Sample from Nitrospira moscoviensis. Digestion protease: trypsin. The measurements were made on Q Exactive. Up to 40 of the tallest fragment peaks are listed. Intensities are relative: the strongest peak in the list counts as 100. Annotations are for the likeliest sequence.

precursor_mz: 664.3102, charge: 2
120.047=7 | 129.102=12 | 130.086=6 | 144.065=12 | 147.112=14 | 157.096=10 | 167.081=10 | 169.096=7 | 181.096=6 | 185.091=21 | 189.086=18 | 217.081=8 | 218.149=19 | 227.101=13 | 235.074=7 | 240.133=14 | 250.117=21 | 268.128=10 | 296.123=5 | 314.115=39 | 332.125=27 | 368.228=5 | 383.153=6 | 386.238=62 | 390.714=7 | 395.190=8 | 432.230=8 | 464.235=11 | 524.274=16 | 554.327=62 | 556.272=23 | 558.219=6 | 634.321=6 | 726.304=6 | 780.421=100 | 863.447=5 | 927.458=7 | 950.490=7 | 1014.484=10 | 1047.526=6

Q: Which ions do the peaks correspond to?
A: 147.112: y1 +K, 218.149: y2 +A, 386.238: y4 +PA, 554.327: y6 +PA, 780.421: y8 +PE, 390.714: y8^2, 927.458: y9 +M(ox), 464.235: y9^2, 1014.484: y10 +S, 556.272: y11^2 +P, 217.081: b2 +DT, 129.102: y1-H2O, 130.086: y1-NH3, 368.228: y4-H2O, 432.230: y9-CH4SO^2, 950.490: y10-CH4SO, 524.274: y11-CH4SO^2, 296.123: b3-H2O, 383.153: b4-H2O, 189.086: a2, 157.096: int PS-CO, 167.081: int PS-H2O, 169.096: int PA, 185.091: int PS, 227.101: int PE, 235.074: int SM(ox), 240.133: int APA, 314.115: int PSM(ox)-H2O, 332.125: int PSM(ox), 395.190: int PEPA, 558.219: int PSM(ox)PE

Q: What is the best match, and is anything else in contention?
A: DTPSM(ox)PEPAPAAK
Probability: 0.99

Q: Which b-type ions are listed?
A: b2.

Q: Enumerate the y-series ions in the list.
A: y1, y2, y4, y6, y8, y9, y10 and y11.

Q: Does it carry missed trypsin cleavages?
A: None were missed.

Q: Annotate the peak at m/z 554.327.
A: Peak m/z 554.327 -> y6: the last 6 residues (PAPAAK), charge 1+.